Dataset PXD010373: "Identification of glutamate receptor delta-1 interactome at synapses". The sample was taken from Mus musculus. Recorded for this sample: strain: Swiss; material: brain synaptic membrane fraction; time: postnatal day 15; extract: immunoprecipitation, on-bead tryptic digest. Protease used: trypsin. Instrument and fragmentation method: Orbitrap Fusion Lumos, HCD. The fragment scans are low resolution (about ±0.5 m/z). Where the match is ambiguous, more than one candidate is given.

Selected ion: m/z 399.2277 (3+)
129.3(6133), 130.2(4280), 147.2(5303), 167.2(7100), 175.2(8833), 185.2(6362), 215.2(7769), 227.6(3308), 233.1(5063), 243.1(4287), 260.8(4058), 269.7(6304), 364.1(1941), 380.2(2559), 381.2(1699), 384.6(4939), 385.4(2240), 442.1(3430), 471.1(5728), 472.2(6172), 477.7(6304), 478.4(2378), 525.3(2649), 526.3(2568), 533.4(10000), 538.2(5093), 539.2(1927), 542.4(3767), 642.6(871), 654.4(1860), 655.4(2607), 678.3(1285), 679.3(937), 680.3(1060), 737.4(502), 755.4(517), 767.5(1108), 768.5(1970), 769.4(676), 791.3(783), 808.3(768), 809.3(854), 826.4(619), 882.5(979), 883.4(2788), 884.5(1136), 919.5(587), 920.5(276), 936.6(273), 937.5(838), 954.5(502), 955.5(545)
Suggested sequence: IEADLEHLKK
Posterior probability: 0.99
Formula: C53H90N14O17 | Precursor mass error: +0.4 ppm | Intensity explained: 25% | Taxon: Mus musculus | Precursor neutral mass: 1194.661 Da
Ion assignments:
129.3(6133) "unknown", 130.2(4280) "unknown", 147.2(5303) "y1", 167.2(7100) "unknown", 175.2(8833) "unknown", 185.2(6362) "unknown", 215.2(7769) "a2", 227.6(3308) "unknown", 233.1(5063) "unknown", 243.1(4287) "b2", 260.8(4058) "unknown", 269.7(6304) "unknown", 364.1(1941) "unknown", 380.2(2559) "unknown", 381.2(1699) "unknown", 384.6(4939) "y6^2", 385.4(2240) "unknown", 442.1(3430) "y7^2", 471.1(5728) "unknown", 472.2(6172) "unknown", 477.7(6304) "y8^2", 478.4(2378) "unknown", 525.3(2649) "y4 or b9^2", 526.3(2568) "unknown", 533.4(10000) "unknown", 538.2(5093) "unknown", 539.2(1927) "unknown", 542.4(3767) "unknown", 642.6(871) "unknown", 654.4(1860) "y5", 655.4(2607) "unknown", 678.3(1285) "unknown", 679.3(937) "unknown", 680.3(1060) "unknown", 737.4(502) "unknown", 755.4(517) "unknown", 767.5(1108) "y6", 768.5(1970) "unknown", 769.4(676) "unknown", 791.3(783) "unknown", 808.3(768) "b7", 809.3(854) "unknown", 826.4(619) "unknown", 882.5(979) "y7", 883.4(2788) "unknown", 884.5(1136) "unknown", 919.5(587) "unknown", 920.5(276) "unknown", 936.6(273) "y8-17", 937.5(838) "unknown", 954.5(502) "unknown", 955.5(545) "unknown"